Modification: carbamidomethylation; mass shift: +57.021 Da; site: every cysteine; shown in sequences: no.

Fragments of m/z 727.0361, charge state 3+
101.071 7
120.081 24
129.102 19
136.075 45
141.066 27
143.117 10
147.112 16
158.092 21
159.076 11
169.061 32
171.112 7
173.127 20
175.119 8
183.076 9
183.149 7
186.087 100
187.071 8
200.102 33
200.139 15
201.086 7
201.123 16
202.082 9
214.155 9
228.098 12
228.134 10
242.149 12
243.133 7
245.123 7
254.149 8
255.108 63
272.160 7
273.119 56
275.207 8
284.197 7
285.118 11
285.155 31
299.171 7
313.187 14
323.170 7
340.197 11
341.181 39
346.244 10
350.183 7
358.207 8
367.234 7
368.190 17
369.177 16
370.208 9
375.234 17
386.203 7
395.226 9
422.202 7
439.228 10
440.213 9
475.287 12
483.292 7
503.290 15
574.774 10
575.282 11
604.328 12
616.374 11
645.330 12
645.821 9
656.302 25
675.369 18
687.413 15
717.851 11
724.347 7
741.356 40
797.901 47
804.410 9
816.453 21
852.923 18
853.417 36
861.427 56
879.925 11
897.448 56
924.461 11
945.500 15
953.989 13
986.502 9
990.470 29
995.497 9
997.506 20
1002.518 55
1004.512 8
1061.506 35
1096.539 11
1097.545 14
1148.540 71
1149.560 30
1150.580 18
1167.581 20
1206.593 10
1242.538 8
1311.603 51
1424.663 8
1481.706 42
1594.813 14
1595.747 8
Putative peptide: ANSLAQLGLYSAEGEAEEAKK [0.99]
Modified residues: none
Precursor error: +2.8 ppm
Explained intensity: 69%
Bond coverage: 17 of 20
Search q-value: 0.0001
Neutral mass: 2178.086 Da
Stretches of unproven order: A1-N2, A5-Q6, G8-L9
Ion assignments:
imm(Q): 101.071
y1-H2O: 129.102
imm(Y): 136.075
internal SA-H2O: 141.066
internal LG-CO: 143.117
y1: 147.112
a2: 158.092
internal SA: 159.076
b2-NH3: 169.061
internal LG: 171.112
internal SL-CO: 173.127
internal AE-H2O: 183.076
b2: 186.087
internal EG: 187.071
internal AQ: 200.102
internal AK: 200.139
internal AE: 201.086
internal SL: 201.123
internal NS: 202.082
internal QL-CO: 214.155
internal QL: 242.149
a3: 245.123
internal SLA-H2O: 254.149
b3-H2O: 255.108
internal SLA: 272.160
b3: 273.119
y2: 275.207
internal LGL: 284.197
internal QLG: 299.171
internal LAQ: 313.187
y3: 346.244
a4: 358.207
b4-H2O: 368.190
b4-NH3: 369.177
internal AQLG: 370.208
b4: 386.203
b5-H2O: 439.228
b5-NH3: 440.213
y4: 475.287
y11²⁺: 574.774
y5: 604.328
y12²⁺: 656.302
y6: 675.369
y14²⁺: 741.356
y15²⁺: 797.901
y7: 804.410
y16-H2O²⁺: 852.923
y16-NH3²⁺: 853.417
y8: 861.427
y17²⁺: 897.448
y18²⁺: 953.989
y9: 990.470
y19²⁺: 997.506
y10: 1061.506
y11: 1148.540
y12: 1311.603
y14: 1481.706
Probable co-eluting peptide: NAVATASIFTAEEK (2+), giving b3 285.155, y6 724.347, y8 924.461, y9 995.497, y11 1167.581

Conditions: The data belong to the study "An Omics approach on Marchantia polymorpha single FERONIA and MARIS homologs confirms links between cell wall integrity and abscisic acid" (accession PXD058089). Sample: Marchantia polymorpha. Conditions of this sample: run type: fraction series; material: thallus with rhizoids; pooled conditions: Tak-1, Tak-2, Mpfer-1, Mpmri-1; extract: strong cation exchange fractionation; fraction: SCX fraction 5. Proteins were cut into peptides with trypsin. The peptide ions were fragmented by HCD; the mass spectrometer was Q Exactive Plus.